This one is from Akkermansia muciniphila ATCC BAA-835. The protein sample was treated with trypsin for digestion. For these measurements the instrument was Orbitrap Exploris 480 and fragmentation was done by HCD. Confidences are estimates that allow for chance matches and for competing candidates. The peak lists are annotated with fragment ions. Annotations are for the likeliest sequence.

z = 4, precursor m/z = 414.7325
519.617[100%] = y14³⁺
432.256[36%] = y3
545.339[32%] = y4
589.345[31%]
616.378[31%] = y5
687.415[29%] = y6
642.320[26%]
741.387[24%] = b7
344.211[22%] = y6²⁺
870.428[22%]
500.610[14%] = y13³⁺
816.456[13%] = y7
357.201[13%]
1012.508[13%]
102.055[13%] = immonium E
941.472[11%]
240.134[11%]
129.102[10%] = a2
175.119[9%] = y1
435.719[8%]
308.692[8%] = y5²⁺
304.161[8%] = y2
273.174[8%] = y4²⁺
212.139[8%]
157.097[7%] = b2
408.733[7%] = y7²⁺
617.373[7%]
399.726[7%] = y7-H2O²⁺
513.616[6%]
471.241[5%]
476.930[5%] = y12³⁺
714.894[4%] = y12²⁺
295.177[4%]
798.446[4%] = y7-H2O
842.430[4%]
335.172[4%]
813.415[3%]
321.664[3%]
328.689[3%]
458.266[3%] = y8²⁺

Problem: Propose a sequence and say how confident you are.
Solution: VGALRDEVEAAIKER (0.99)